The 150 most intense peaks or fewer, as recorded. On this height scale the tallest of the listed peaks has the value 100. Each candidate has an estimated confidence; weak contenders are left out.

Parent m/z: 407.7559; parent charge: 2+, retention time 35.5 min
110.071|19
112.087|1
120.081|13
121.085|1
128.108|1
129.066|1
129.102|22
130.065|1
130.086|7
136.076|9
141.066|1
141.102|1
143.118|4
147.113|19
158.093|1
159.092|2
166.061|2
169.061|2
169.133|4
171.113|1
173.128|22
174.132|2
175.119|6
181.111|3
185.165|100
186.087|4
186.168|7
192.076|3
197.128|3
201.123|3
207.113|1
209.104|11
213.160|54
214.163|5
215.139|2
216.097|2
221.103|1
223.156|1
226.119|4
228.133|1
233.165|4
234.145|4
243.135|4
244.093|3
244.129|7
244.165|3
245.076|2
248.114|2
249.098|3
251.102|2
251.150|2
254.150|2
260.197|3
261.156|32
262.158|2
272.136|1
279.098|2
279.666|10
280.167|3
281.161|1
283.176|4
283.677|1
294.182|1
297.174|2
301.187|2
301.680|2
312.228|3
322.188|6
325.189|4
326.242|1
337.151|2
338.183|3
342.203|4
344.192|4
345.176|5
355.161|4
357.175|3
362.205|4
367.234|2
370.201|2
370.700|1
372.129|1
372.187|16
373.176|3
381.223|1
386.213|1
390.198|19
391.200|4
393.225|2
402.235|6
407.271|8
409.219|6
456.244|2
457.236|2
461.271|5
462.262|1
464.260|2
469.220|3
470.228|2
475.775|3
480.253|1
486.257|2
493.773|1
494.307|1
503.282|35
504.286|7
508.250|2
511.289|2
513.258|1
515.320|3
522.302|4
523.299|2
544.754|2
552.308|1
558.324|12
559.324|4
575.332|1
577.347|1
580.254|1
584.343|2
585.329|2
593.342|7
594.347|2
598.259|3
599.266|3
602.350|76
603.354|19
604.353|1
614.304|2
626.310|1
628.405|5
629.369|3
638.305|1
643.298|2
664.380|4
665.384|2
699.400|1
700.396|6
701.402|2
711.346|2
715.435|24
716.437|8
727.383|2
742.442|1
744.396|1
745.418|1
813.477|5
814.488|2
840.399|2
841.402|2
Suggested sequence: VLVIENK
Match confidence: 0.99
Alternatives: none in contention
Modified residues: none
Elemental formula: C37H67N9O11
Matched intensity: 57%
Cleavages seen: 6 of 6
From protein: Alpha-mannosidase (Man2b1, F7FG85)
Organism: Rattus norvegicus
Interpreted peaks: 185.17 is a2, 602.35 is y5, 213.16 is b2, 503.28 is y4, 261.16 is y2, 715.44 is y6, 129.10 is y1-H2O, 603.35 is y5 isotope, 390.20 is y3, 147.11 is y1, 372.19 is y3-H2O, 716.44 is y6 isotope, 186.17 is a2 isotope, 504.29 is y4 isotope, 130.09 is y1-NH3, 244.13 is y2-NH3, 214.16 is b2 isotope, 391.20 is y3 isotope, 342.20 is internal VIE, 243.14 is internal IE, 312.23 is b3, 373.18 is y3-NH3, 244.09 is internal EN, 357.18 is internal IEN, 262.16 is y2 isotope, 486.26 is y4-NH3, 585.33 is y5-NH3, 456.24 is internal VIEN, 301.68 is y5^2+, 584.34 is y5-H2O, 215.14 is internal IE-CO, 216.10 is internal EN-CO, 604.35 is y5 2nd isotope, 326.24 is internal LVI
Likely interfering peptide: SLAHLAAPVQSK (3+), giving 201.12 is b2, 234.15 is y2, 362.21 is y3, 409.22 is b4, 461.27 is y4, 522.30 is b5, 558.32 is y5, 593.34 is b6, 664.38 is b7, 700.40 is y7

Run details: Origin (species): Rattus norvegicus. Experimental condition: strain: BXH6 recombinant inbred; material: liver; genotype: Tuft1 nonsense mutant. Protein cleavage by trypsin. How were the spectra acquired? On Orbitrap Exploris 480, using HCD.